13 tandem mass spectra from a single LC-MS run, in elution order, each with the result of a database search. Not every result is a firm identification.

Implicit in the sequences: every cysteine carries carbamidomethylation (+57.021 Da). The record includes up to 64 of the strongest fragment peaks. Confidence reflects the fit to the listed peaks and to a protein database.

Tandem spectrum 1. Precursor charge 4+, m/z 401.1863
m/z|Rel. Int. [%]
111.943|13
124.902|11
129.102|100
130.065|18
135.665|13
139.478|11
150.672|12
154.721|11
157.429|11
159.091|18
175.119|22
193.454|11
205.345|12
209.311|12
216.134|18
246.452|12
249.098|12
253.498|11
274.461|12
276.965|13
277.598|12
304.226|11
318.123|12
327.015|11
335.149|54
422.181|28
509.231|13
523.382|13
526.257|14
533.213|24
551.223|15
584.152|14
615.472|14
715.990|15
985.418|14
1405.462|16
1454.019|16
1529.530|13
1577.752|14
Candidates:
1) SKWQQHQQESCR [90%]
Annotated peaks: y2 at 335.15 | y3 at 422.18 | y4-H2O at 533.21 | y1 at 175.12 | Imm-W at 159.09 | b2 at 216.13 | y4 at 551.22 | b8²⁺ at 526.26 | y2-NH3 at 318.12

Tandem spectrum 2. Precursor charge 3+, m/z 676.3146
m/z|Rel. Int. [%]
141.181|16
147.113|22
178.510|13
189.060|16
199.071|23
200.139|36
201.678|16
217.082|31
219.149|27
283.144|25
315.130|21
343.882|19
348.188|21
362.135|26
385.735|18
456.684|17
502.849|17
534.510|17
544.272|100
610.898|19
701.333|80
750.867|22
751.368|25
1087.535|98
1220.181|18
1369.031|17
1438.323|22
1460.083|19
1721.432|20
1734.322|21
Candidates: none found

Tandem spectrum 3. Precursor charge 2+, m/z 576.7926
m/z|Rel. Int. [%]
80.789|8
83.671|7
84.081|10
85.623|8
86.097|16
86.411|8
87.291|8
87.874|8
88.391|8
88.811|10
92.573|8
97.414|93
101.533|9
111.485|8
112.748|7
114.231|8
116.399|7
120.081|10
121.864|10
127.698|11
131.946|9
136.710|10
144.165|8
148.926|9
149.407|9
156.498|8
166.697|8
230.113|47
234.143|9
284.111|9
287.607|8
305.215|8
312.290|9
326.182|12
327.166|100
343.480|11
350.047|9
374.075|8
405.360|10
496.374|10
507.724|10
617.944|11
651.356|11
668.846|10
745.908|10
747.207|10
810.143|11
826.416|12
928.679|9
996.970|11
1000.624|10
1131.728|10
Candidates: unidentified

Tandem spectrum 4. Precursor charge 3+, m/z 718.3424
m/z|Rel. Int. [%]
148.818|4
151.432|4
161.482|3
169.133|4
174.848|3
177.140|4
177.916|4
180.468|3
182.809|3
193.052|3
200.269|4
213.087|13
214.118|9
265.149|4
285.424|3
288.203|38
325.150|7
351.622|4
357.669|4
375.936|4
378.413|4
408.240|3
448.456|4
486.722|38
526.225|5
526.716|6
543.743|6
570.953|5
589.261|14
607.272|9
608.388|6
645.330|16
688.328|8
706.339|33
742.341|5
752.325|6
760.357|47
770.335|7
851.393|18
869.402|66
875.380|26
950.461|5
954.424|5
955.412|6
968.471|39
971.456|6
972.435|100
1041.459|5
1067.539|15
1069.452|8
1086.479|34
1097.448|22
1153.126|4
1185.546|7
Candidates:
1) VPSGTTYYVVNPDN(+0.98)NENLR [80%]
2) VPSGTTYYVVNPDNNEN(+0.98)LR [15%]
The fragments leave the site open.
Annotated peaks (first sequence): y8 at 972.44 | b8 at 869.40 | y6 at 760.36 | b9 at 968.47 | y2 at 288.20 | y8²⁺ at 486.72 | y9 at 1086.48 | b7 at 706.34 | y7 at 875.38 | b8-H2O at 851.39 | y5 at 645.33 | b10 at 1067.54 | internal PD at 213.09 | internal PSGTTY at 607.27 | internal VN at 214.12 | y9-NH3 at 1069.45 | b7-H2O at 688.33 | y10 at 1185.55 | y9²⁺ at 543.74 | y8-NH3 at 955.41 | y8-H2O at 954.42 | b9-H2O at 950.46 | y6-H2O at 742.34 | a2 at 169.13

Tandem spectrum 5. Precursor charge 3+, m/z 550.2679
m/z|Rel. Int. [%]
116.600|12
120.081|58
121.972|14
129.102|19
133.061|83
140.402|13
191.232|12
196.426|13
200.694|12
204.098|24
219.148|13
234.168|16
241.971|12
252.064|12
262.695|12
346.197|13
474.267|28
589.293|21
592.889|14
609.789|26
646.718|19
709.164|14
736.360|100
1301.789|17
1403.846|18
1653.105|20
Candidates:
1) KNAM(+15.99)FVPHYNLNAN [60%]
Annotated peaks: y1 at 133.06 | Imm-F at 120.08 | b10²⁺ at 609.79 | y2 at 204.10

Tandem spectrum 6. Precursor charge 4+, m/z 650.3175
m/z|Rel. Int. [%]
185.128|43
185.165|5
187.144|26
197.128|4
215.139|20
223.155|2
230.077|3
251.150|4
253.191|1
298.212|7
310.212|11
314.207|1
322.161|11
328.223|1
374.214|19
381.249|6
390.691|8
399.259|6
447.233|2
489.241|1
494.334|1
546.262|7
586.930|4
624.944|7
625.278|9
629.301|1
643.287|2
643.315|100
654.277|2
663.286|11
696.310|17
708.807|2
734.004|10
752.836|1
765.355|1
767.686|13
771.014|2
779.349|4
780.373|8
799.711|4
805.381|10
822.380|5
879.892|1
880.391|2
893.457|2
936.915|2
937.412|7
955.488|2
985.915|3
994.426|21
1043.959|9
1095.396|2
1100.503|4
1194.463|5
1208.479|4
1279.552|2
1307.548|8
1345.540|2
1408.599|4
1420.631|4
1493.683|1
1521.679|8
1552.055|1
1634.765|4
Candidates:
1) AILTLVN(+0.98)NDDRDSYNLHPGDAQR [55%]
2) AILTLVNN(+0.98)DDRDSYNLHPGDAQR [45%]
The fragments leave the site open.
Annotated peaks (first sequence): y6 at 643.32 | b2 at 185.13 | internal LT-CO at 187.14 | y17²⁺ at 994.43 | internal LT at 215.14 | y3 at 374.21 | y18³⁺ at 696.31 | y20³⁺ at 767.69 | internal ILT-H2O at 310.21 | y6²⁺ at 322.16 | y17³⁺ at 663.29 | y21³⁺ at 805.38 | y19³⁺ at 734.00 | y16³⁺ isotope at 625.28 | y18²⁺ at 1043.96 | y7²⁺ at 390.69 | y7 at 780.37 | y16³⁺ at 624.94 | b3 at 298.21 | y5 at 546.26 | b4-H2O at 381.25 | b4 at 399.26 | y14²⁺ at 822.38 | y19²⁺ at 1100.50 | internal LT-H2O at 197.13 | internal LH at 251.15 | y15³⁺ at 586.93 | y17-NH3²⁺ at 985.92 | internal N(+0.98)N at 230.08 | y8 at 893.46 | internal LH-CO at 223.16 | y16²⁺ at 936.92 | y8²⁺ at 447.23 | y15²⁺ isotope at 880.39 | b5-H2O at 494.33 | y11²⁺ at 629.30 | internal ILT at 328.22 | y15²⁺ at 879.89 | y4 at 489.24 | internal TLV at 314.21

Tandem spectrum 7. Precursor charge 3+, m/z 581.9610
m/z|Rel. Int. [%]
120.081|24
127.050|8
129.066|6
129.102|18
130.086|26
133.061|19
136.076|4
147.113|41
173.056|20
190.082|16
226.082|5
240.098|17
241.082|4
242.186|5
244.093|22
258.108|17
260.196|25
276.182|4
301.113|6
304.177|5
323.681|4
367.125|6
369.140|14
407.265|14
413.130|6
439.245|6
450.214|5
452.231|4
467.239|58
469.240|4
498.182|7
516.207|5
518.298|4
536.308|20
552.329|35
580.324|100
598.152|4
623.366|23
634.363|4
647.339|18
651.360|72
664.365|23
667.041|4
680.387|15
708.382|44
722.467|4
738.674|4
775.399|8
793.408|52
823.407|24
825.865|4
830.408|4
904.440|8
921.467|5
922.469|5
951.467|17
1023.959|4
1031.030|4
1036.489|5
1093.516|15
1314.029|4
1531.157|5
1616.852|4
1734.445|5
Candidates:
1) RFYLAGN(+0.98)QEQEFLK [99%]
Annotated peaks: b4 at 580.32 | b5 at 651.36 | b3 at 467.24 | y6 at 793.41 | b6 at 708.38 | y1 at 147.11 | a4 at 552.33 | y1-NH3 at 130.09 | y2 at 260.20 | Imm-F at 120.08 | b7 at 823.41 | y5 at 664.37 | a5 at 623.37 | internal N(+0.98)Q at 244.09 | internal GN(+0.98) at 173.06 | y4 at 536.31 | y1-H2O at 129.10 | y5-NH3 at 647.34 | b8 at 951.47 | internal QE at 258.11 | internal QE-H2O at 240.10 | a6 at 680.39 | y9 at 1093.52 | y3 at 407.27 | y7-NH3 at 904.44 | y6-H2O at 775.40 | internal GN(+0.98)Q at 301.11 | internal AG at 129.07 | a3 at 439.25 | y8 at 1036.49 | b2 at 304.18 | b3-NH3 at 450.21 | y7 isotope at 922.47 | y2-H2O at 242.19 | y7 at 921.47 | y4-H2O at 518.30 | Imm-Y at 136.08 | y5-H2O²⁺ at 323.68 | a2 at 276.18 | y7-H2O²⁺ at 452.23

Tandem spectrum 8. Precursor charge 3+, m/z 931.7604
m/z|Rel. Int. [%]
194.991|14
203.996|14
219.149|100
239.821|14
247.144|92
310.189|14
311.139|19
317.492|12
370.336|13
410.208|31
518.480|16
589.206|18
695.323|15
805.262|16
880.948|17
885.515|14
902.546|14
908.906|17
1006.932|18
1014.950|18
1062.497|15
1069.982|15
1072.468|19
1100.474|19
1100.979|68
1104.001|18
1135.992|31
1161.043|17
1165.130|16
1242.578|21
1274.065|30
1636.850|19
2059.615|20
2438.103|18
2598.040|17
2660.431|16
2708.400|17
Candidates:
1) VFYLAGNPDIEYPETM(+15.99)QQQQQQK + a sodium ion in place of a proton (+21.982 Da) (site open) [40%]
Annotated peaks: a2 at 219.15 | b2 at 247.14 | b3 at 410.21 | y19²⁺ at 1135.99 | y21²⁺ at 1274.07 | y18²⁺ at 1100.47 | internal FY at 311.14 | y16²⁺ at 1014.95 | y19-CH4SO²⁺ at 1104.00 | y14²⁺ at 908.91 | y8 at 1062.50 | y11²⁺ at 695.32

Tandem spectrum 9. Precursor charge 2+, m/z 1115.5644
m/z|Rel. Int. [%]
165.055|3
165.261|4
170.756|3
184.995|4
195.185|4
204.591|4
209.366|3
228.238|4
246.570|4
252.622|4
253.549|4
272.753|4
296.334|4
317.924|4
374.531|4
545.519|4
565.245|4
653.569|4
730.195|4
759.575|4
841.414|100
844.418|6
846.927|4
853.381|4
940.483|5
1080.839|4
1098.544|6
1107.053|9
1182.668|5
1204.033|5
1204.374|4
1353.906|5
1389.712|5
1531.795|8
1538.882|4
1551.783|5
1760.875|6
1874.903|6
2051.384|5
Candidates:
1) QVKNN(+0.98)NPFSFLVPPQESQR [45%]
2) QVKNNN(+0.98)PFSFLVPPQESQR [25%]
3) QVKN(+0.98)NNPFSFLVPPQESQR [15%]
The fragments leave the site open.
Annotated peaks (first sequence): y7 at 841.41 | parent-NH3²⁺ at 1107.05 | y13 at 1531.80 | y16 at 1874.90 | y15 at 1760.88 | y8 at 940.48 | b12 at 1389.71

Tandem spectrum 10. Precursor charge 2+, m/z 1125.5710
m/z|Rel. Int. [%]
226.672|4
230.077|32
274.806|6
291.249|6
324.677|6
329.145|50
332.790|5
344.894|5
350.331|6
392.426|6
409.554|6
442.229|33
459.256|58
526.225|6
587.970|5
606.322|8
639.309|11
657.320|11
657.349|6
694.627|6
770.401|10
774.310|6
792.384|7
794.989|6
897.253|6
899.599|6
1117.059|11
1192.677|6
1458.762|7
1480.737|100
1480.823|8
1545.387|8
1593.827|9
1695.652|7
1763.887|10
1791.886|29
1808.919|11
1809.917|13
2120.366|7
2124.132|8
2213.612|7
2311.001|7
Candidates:
1) DNVISQIPSQVQELAFPGSAK with a sodium ion in place of a proton (+21.982 Da) (unlocalised) [40%]
Annotated peaks: y14 at 1480.74 | y5 at 459.26 | b3 at 329.15 | b4 at 442.23 | b2 at 230.08 | b16 at 1791.89 | y17 isotope at 1809.92 | b6 at 657.32 | parent-NH3²⁺ at 1117.06 | b6-H2O at 639.31 | y17 at 1808.92 | b7 at 770.40 | a16 at 1763.89 | y15 at 1593.83 | y6 at 606.32

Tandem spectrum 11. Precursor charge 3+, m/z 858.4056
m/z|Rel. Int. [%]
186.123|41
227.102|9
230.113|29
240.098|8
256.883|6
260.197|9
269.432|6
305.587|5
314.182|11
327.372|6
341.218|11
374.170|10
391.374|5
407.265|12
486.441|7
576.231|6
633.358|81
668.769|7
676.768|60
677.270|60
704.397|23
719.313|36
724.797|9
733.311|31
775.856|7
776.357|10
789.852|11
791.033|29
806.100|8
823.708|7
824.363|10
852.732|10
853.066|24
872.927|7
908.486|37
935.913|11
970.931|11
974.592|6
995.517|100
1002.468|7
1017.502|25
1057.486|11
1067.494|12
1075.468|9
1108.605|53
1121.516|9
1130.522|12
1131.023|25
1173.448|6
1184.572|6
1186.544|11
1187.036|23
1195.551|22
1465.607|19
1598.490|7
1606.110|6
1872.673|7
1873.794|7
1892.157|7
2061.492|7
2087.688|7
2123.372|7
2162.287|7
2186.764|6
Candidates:
1) GKQQEEENEGSNILSGFAPEFLK plus a sodium ion in place of a proton (+21.982 Da), site not determined [90%]
Annotated peaks: y9 at 995.52 | y5 at 633.36 | b12²⁺ at 676.77 | b12²⁺ isotope at 677.27 | y10 at 1108.61 | b2 at 186.12 | y8 at 908.49 | b13²⁺ at 733.31 | y20²⁺ isotope at 1131.02 | parent-NH3³⁺ isotope at 853.07 | y6 at 704.40 | b13 at 1465.61 | y3 at 407.27 | y20²⁺ at 1130.52 | b3 at 314.18 | b14²⁺ at 789.85 | internal NIL at 341.22 | b18²⁺ at 970.93 | y19-H2O²⁺ at 1057.49 | parent-NH3³⁺ at 852.73 | internal PEF at 374.17 | b15-H2O²⁺ at 824.36 | b13-NH3²⁺ at 724.80 | y2 at 260.20 | b20-NH3²⁺ at 1075.47 | internal PE at 227.10 | y20-H2O²⁺ at 1121.52 | y16²⁺ at 872.93 | b10²⁺ at 576.23

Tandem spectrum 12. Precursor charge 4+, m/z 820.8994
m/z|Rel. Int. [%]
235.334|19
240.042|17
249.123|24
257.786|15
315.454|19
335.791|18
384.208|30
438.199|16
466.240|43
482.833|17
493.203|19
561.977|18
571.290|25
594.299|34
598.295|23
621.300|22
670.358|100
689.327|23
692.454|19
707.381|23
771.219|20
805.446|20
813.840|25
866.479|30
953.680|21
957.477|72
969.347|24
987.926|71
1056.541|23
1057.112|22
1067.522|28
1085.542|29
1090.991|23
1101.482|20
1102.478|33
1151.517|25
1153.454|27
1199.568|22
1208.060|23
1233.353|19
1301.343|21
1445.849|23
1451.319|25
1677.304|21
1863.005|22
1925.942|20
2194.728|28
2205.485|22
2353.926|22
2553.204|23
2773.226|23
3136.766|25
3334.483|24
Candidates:
1) TPLMQVPVLVDLN(+0.98)GNHLWVN(+0.98)CEQHYSSK [55%]
2) TPLMQVPVLVDLNGN(+0.98)HLWVN(+0.98)CEQHYSSK [10%]
3) TPLMQVPVLVDLN(+0.98)GNHLWVNCEQ(+0.98)HYSSK [10%]
The fragments leave the site open.
Annotated peaks (first sequence): b6 at 670.36 | y16²⁺ at 987.93 | b8 at 866.48 | y9 at 1153.45 | y19²⁺ at 1151.52 | b5 at 571.29 | y20²⁺ at 1208.06 | y5 at 621.30

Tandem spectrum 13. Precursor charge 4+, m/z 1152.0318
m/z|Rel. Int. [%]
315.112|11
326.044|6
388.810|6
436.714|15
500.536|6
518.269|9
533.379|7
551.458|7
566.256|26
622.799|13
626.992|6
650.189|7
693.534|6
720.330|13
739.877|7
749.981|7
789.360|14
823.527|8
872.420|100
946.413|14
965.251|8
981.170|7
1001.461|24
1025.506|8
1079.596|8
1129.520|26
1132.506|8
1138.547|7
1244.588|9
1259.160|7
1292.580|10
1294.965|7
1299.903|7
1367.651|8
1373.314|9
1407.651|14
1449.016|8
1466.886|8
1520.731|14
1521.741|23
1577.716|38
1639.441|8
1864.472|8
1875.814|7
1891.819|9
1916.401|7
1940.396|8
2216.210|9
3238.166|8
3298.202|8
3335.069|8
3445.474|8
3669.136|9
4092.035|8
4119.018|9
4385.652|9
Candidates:
1) RPSYTN(+0.98)GPQEIYIQQGN(+0.98)GIFGMIFPGCPSTYQEPQESQQR [80%]
2) RPSYTN(+0.98)GPQEIYIQQGNGIFGMIFPGCPSTYQEPQESQQR isolated at M+1 [5%]
Annotated peaks (first sequence): y7 at 872.42 | y13 at 1577.72 | y9 at 1129.52 | b10²⁺ at 566.26 | y8 at 1001.46 | b13 isotope at 1521.74 | y7²⁺ at 436.71 | y13²⁺ at 789.36 | b12 at 1407.65 | b13 at 1520.73 | y16²⁺ at 946.41 | b6 at 720.33 | b11²⁺ at 622.80 | internal PGC at 315.11 | y10 at 1292.58 | y16 at 1891.82 | y4 at 518.27 | b11 at 1244.59

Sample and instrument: The biological material was derived from Glycine max. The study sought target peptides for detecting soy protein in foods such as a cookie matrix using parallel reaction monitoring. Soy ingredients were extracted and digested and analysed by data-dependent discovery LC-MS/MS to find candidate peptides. Experimental condition: material: seed (soy ingredient); extract: Tris-HCl urea DTT PVPP buffer, tryptic digest. The digest was prepared with trypsin. How were the spectra acquired? On Q Exactive, using HCD.